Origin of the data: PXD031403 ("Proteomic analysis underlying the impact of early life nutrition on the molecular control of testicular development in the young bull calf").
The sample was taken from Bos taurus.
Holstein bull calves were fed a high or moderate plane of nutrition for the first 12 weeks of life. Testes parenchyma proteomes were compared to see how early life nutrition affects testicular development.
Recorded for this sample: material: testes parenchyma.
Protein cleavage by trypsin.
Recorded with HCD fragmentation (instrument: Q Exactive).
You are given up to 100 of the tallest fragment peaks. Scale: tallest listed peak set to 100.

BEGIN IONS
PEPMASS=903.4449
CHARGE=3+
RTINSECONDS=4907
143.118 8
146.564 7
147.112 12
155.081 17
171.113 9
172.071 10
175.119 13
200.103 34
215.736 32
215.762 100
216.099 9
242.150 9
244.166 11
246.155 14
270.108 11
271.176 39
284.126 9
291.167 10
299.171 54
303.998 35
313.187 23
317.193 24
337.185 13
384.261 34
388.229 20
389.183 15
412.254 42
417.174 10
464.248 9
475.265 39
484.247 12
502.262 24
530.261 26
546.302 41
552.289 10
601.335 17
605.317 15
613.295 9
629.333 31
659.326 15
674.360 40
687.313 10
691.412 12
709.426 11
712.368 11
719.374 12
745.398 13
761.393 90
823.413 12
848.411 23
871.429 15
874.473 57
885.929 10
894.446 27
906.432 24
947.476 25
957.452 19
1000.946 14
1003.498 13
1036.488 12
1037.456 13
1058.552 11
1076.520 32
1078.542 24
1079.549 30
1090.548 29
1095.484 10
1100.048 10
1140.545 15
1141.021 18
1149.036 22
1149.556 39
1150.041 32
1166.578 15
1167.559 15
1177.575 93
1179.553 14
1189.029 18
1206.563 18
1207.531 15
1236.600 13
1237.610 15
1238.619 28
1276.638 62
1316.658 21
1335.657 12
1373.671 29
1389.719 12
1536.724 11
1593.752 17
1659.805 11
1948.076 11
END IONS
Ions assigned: y1 +R 175.12, y2 +A 246.16, y3 +A 317.19, y4 +A 388.23, y5 +S 475.27, y6 +A 546.30, y7 +Q 674.36, y8 +S 761.39, y9 +L 874.47, y10²⁺ +E 502.26, y11 +S 1090.55, y13 +PE 1316.66, y14 +G 1373.67, y15 +Y 1536.72, y16 +G 1593.75, y23²⁺ 1149.04, b3 +GAA 200.10, b4 +V 299.17, b5 +L 412.25, b8 +PTV 709.43, b14 1335.66, b8-H2O 691.41, a4 271.18, a5 384.26, int AAV 242.15, int GPE 284.13
Call: GAAVLPTVGEGYGYGPESELSQASAAAR
Reliability: near certain, 99%
Mods: none
Formula: C117H182N32O42
Theoretical neutral mass: 2707.3089 Da
Matched intensity: 37%
Backbone bonds with an ion: 19 of 27
Protein match: RNA binding motif protein 4B (RBM4B, Q2KIV3)
Position in protein: 309-336
Organism: Bos taurus
Precursor neutral mass: 2707.313 Da
Order taken from the database: G1-A3, P6-V8, G9-Y12, P16-E17